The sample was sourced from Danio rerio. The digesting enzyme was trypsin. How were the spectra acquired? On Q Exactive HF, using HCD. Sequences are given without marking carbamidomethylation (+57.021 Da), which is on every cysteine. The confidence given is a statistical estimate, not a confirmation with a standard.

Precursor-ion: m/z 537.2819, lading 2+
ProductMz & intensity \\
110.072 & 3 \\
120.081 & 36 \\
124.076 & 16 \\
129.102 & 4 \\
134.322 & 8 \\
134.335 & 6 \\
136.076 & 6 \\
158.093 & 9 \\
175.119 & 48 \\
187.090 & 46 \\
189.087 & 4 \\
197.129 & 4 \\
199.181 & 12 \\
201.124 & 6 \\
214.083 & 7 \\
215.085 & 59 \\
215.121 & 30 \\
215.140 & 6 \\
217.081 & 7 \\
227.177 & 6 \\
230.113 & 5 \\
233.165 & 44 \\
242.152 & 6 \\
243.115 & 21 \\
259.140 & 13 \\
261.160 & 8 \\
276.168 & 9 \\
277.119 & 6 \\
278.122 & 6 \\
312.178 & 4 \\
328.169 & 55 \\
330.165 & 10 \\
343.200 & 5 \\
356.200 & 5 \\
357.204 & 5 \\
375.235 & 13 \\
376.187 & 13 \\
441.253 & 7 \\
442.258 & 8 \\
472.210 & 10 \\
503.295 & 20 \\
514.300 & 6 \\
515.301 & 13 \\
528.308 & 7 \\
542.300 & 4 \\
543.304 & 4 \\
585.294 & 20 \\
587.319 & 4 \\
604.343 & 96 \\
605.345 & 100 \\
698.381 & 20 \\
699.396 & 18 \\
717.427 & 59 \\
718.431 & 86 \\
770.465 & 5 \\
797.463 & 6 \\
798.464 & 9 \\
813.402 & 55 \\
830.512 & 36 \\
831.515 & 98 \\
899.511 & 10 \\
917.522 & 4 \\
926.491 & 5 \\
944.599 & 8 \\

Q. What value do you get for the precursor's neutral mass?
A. Using (m/z − 1.00728) × 2, the mass is 1072.549 Da.

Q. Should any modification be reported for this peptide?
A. Modifications to report: none.

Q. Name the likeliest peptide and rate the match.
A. FIDILCHR
Certainty: 0.99

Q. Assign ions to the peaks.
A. 110.072 (H immonium), 120.081 (F immonium), 158.093 (y1-17), 175.119 (y1), 233.165 (a2), 261.160 (b2), 312.178 (y2), 376.187 (b3), 472.210 (y3), 585.294 (y4), 698.381 (y5), 813.402 (y6), 926.491 (y7)

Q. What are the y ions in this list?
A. y1, y2, y3, y4, y5, y6 and y7.

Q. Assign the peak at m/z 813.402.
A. Assignment for m/z 813.402: y6, i.e. the last 6 residues (DILCHR), charge 1+.

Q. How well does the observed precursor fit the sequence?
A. Since the calculated m/z is 537.2817, the error works out to +0.4 ppm.